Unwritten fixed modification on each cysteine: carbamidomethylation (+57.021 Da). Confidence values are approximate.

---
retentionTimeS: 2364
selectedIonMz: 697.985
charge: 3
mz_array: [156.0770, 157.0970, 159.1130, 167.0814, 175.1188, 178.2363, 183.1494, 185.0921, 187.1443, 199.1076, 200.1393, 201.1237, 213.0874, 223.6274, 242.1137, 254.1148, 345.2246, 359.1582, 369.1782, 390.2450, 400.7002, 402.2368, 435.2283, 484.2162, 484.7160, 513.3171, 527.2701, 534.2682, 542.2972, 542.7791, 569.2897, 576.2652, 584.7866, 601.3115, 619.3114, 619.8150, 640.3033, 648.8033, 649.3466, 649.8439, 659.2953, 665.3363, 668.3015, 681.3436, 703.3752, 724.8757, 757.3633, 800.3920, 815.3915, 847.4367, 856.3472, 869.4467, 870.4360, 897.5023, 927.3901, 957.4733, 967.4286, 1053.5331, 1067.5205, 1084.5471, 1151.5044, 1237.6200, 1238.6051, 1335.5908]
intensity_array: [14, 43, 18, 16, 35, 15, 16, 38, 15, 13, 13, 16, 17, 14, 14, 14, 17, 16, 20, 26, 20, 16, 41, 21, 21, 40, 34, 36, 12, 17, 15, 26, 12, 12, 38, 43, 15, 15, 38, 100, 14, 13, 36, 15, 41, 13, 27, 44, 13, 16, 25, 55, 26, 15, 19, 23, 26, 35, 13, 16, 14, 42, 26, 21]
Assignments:
mz,ion
175.1188,y1
390.2450,y3
703.3752,y6
967.4286,y8
484.2162,y8^2+
1151.5044,y10
576.2652,y10^2+
1335.5908,y12
668.3015,y12^2+
757.3633,b8
869.4467,y8-H3PO4
435.2283,y8-H3PO4^2+
1053.5331,y10-H3PO4
527.2701,y10-H3PO4^2+
1237.6200,y12-H3PO4
619.3114,y12-H3PO4^2+
659.2953,y12-H2O^2+
665.3363,prec-H3PO4^3+
242.1137,int(GPS)
359.1582,int(PSSS)
369.1782,int(PSPS)
569.2897,int(PSSSPI)
484.7160,y8^2+ isotope
619.8150,y12-H3PO4^2+ isotope
ID: MGPSSSPIPSPSPS[Phospho]PTDSKR (probable, 90%)
PTMs: phosphorylation on S14
Share of listed intensity explained: 43%
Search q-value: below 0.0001
From protein: Protein kinase C gamma type (Prkcg, P63318)
Position in protein: 317-336
Organism: Mus musculus
Neutral mass: 2090.933 Da

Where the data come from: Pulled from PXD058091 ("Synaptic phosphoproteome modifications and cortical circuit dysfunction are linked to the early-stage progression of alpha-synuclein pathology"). Source species: Mus musculus. Recorded for this sample: strain: C57; material: sensorimotor cortex homogenate; treatment: monomeric alpha-synuclein (control); time: 3 months post-injection; extract: phosphopeptide enrichment (PolyMAC). The digestion used trypsin. Setup: Orbitrap Fusion Lumos, HCD.